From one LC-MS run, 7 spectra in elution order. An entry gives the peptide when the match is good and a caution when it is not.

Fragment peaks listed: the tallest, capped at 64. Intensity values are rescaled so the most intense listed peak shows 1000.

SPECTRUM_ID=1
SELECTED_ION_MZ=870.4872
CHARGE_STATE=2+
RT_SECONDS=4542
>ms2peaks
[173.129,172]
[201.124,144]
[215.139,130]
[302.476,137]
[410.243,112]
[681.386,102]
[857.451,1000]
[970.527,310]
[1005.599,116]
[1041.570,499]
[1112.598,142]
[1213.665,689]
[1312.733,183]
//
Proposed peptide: TLAAAVTAALPGAEVTGAR
Estimated confidence: highly likely
Formula: C75H130N22O25
Neutral mass: 1738.960 Da
Assigned peaks: internal-VT-CO at 173.129, internal-VT at 201.124, b2 at 215.139, b5-H2O at 410.243, b8-H2O at 681.386, y9 at 857.451, y10 at 970.527, y11 at 1041.570, y12 at 1112.598, y13 at 1213.665, y14 at 1312.733

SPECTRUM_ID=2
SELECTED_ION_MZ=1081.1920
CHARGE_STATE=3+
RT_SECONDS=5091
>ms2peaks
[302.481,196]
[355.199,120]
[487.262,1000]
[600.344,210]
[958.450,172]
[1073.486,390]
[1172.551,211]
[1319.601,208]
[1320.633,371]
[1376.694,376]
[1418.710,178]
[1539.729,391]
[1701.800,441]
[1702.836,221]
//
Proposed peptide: HERDQVVAALAADYPDAVFVDQDDIPGTGR via the M+1 peak
Estimated confidence: highly likely
Formula: C140H214N40O49
Neutral mass: 3240.554 Da (M+1 peak)
Assigned peaks: y5 at 487.262, y6 at 600.344, y9 at 958.450, y10 at 1073.486, y11 at 1172.551, y12 at 1319.601, b13 at 1376.694, y13 at 1418.710, b14 at 1539.729, y16 at 1701.800

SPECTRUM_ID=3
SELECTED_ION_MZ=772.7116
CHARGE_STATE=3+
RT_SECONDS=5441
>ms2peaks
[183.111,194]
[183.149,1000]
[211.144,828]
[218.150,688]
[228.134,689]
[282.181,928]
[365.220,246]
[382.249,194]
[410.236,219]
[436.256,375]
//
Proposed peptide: GASDIQTTVPFFDHM[Oxidation]LTAFAK via the M+3 peak
Estimated confidence: less likely
Alternatives: GASDIQ[Deamidated]TTVPFFDHM[Oxidation]LTAFAK via the M+2 peak - less likely
Deamidation and a 13C precursor both add about 1 Da.
Neutral mass: 2315.113 Da (M+3 peak)
Assigned peaks, taking the likeliest candidate: y3^2 at 183.111, y2 at 218.150, y3 at 365.220, y4 at 436.256

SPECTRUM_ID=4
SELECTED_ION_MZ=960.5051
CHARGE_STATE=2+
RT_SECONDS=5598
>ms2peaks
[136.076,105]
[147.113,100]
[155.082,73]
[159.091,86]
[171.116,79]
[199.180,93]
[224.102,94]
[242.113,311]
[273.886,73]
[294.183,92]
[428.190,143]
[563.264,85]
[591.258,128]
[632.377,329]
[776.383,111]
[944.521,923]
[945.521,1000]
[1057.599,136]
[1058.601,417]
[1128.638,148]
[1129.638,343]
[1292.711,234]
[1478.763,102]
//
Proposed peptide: LSPGSWYALPQ[Deamidated]SPQLFK
Estimated confidence: more likely than not
Alternatives: LSPGSWYALPQSPQLFK via the M+1 peak - less likely
Deamidation and a 13C precursor both add about 1 Da.
Neutral mass: 1918.996 Da
Assigned peaks, taking the likeliest candidate: Y immonium at 136.076, y1 at 147.113, internal-PG at 155.082, W immonium at 159.091, internal-SPG at 242.113, y2 at 294.183, internal-PGSWY at 591.258, y5 at 632.377, y8 at 945.521, y9 at 1058.601, y10 at 1129.638, y11 at 1292.711, y12 at 1478.763

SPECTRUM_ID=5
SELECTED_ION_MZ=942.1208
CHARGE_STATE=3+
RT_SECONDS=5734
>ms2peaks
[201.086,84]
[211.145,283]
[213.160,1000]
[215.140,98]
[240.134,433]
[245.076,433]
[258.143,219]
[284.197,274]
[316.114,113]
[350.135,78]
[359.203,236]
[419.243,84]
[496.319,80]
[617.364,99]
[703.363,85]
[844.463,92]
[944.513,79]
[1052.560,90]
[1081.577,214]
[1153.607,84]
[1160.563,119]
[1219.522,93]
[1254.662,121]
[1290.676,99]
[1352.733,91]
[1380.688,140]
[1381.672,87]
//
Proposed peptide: EDFPIMNDAYGAFVTAHTTNGVLPSR via the M+1 peak
Estimated confidence: about even
Neutral mass: 2823.341 Da (M+1 peak)
Assigned peaks: b2 at 245.076, internal-DAY at 350.135, y3 at 359.203, y9 at 944.513, y10 at 1081.577, y13 at 1352.733

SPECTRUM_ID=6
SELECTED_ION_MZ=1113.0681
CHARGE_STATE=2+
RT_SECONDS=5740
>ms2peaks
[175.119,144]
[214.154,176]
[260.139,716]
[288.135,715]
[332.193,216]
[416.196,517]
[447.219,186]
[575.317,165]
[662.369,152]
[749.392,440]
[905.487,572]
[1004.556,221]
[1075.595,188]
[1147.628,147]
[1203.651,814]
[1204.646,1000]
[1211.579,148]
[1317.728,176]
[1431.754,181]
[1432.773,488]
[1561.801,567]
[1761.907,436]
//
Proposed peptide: GYSGVSLEDIGAAVGVSGPAVYR via the M+1 peak
Estimated confidence: highly likely
Formula: C98H154N26O33
Neutral mass: 2224.122 Da (M+1 peak)
Assigned peaks: y1 at 175.119, y6 at 662.369, y7 at 749.392, y9 at 905.487, y10 at 1004.556, y11 at 1075.595, y13 at 1203.651, y13 13C at 1204.646, y15 at 1431.754

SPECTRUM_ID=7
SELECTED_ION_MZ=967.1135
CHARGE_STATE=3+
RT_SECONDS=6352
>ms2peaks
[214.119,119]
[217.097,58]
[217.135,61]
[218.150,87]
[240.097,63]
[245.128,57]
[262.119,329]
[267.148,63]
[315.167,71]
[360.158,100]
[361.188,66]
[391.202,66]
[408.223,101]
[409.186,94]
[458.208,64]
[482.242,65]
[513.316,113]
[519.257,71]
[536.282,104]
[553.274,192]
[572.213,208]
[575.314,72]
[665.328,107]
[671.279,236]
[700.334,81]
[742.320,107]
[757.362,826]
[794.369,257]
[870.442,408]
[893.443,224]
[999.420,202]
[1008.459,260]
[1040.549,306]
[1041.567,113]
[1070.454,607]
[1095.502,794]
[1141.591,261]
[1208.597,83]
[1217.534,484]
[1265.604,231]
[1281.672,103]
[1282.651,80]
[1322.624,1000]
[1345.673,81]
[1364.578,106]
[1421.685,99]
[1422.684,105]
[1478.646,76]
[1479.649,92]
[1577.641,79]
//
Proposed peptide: GDFDHVAEQAFFNVGGISDVEEQW[Trp->Kynurenin]AK
Estimated confidence: highly likely
Formula: C129H183N33O44
Neutral mass: 2898.319 Da
Assigned peaks: internal-NV at 214.119, y2 at 218.150, internal-FN at 262.119, internal-GGIS at 315.167, internal-FNV at 361.188, y3-NH3 at 391.202, y3 at 408.223, internal-FFN at 409.186, y4-NH3 at 519.257, y4 at 536.282, b5 at 572.213, y5 at 665.328, b6 at 671.279, b7 at 742.320, y6 at 794.369, y7 at 893.443, b9 at 999.420, y8 at 1008.459, b10 at 1070.454, y9 at 1095.502, y10 at 1208.597, b11 at 1217.534, y11 at 1265.604, y12 at 1322.624, b12 at 1364.578, y13 at 1421.685, y13 13C at 1422.684, b13 at 1478.646, b13 13C at 1479.649

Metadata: The sample comes from Microbacterium sp. Digestion: trypsin. The measurements were made on Q Exactive HF.